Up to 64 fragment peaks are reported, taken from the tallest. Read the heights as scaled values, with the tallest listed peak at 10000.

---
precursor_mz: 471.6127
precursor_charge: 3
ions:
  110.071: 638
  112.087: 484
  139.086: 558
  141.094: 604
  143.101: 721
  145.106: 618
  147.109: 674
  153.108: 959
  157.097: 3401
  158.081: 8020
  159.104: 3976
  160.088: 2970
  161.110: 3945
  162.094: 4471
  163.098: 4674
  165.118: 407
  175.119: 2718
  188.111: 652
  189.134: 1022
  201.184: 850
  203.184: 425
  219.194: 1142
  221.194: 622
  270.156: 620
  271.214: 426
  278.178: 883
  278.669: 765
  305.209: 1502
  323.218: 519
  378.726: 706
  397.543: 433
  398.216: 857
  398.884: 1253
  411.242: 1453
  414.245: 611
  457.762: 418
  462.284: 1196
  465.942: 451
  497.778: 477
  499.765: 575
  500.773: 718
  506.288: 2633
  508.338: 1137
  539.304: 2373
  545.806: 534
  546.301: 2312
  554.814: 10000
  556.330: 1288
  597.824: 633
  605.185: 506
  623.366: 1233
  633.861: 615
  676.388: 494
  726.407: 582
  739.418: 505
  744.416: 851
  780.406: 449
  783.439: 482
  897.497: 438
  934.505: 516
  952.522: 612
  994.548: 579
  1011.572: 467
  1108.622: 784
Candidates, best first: {"(+304.21)-PPSASLPQRR": "confident"}
PTMs: an iTRAQ 8-plex tag on the N-terminus
Formula: C54[13C]7H105N20[15N]O17
Calculated mass: 1411.8203 Da
Precursor error: -2.8 ppm
Bonds covered: 7 of 9
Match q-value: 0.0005
Species: Phaeodactylum tricornutum
Assignments: y1 at 175.119 | y9(2+) at 506.288 | y4-NH3 at 539.304 | y4 at 556.330 | b5 at 744.416 | y4(2+) at 278.669 | y6(2+) at 378.726 | y4-NH3(2+) at 270.156 | y7(2+) at 414.245 | b5-H2O at 726.407 | y9-NH3 at 994.548 | y6-NH3 at 739.418 | imm R-NH3 at 112.087 | y9-NH3(2+) at 497.778 | y9 at 1011.572 | precursor-NH3(3+) at 465.942 | y8-NH3 at 897.497 | y8(2+) at 457.762

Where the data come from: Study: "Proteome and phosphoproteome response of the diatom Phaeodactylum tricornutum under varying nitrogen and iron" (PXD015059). The sample was sourced from Phaeodactylum tricornutum. Recorded for this sample: material: cells. Protease for the digest: trypsin. MS/MS acquired on LTQ Orbitrap Velos.